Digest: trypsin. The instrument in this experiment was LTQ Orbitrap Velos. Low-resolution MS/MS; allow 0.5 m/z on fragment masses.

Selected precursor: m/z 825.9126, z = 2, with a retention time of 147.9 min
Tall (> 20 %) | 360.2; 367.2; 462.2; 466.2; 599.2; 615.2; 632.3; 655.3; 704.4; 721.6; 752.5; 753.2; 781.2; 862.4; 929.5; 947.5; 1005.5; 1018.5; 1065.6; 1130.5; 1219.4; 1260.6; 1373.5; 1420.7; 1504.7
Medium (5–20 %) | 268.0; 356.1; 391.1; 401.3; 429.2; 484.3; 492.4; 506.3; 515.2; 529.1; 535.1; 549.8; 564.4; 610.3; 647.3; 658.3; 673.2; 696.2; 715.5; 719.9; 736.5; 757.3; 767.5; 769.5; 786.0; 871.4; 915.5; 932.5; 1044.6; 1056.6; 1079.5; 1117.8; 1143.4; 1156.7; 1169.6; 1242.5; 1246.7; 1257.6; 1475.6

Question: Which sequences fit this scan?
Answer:
#1 MVSSDLAQDEIAMIK (99%)

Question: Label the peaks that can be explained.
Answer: y3 = 391.1, y4 = 462.2, b6-H2O = 615.2, y6 = 704.4, y8 = 947.5, y9 = 1018.5, b12-H2O = 1242.5, y11 = 1246.7, b12 = 1260.6, b13-H2O = 1373.5, y13 = 1420.7, b14 = 1504.7